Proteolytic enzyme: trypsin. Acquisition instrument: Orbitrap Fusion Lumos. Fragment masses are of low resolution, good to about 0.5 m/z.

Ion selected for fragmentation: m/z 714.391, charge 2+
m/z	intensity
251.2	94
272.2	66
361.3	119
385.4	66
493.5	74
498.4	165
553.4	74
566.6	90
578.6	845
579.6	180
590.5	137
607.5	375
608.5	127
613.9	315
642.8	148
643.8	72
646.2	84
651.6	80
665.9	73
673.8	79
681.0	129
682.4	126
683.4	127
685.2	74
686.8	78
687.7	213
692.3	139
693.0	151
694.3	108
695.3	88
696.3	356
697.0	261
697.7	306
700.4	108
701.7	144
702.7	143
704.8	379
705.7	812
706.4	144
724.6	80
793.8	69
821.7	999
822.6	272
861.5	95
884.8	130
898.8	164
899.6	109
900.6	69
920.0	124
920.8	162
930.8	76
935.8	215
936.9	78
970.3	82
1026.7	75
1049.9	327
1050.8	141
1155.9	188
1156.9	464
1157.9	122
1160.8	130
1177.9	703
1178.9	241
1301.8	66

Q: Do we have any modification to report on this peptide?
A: Modifications to report: none.

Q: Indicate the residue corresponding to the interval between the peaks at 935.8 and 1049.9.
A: The observed gap, 114.1, agrees with the residue mass of asparagine (N), 114.0.

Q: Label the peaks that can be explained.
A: 272.2 y2+ | 385.4 y3+ | 498.4 y4+ | 724.6 y6+ | 821.7 y7+ | 935.8 y8+ | 1049.9 y9+ | 1177.9 y10+ | 646.2 y11++ | 251.2 b2+ | 493.5 b4+ | 607.5 b5+ | 930.8 b8+ | 1156.9 b10+ | 1160.8 y10-NH3+ | 361.3 b3-H2O+ | 590.5 b5-NH3+ | 1026.7 b9-NH3+ | 705.7 p-H2O++ | 608.5 b5+ iso1 | 822.6 y7+ iso1 | 936.9 y8+ iso1 | 1050.8 y9+ iso1 | 1157.9 b10+ iso1 | 1178.9 y10+ iso1

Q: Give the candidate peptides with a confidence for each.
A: HLQNNPPELIPR (high, 99%)

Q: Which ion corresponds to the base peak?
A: Ion y7+ is the peak at m/z 821.7: the last 7 residues (PPELIPR), charge 1+.

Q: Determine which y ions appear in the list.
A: y2, y3, y4, y6, y7, y8, y9, y10 and y11.

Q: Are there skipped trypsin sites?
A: There are none.

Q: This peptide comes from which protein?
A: Acetylornithine deacetylase (SELMODRAFT_106336, D8S173), residues 29 to 40; number of other genes with the same peptide: 1.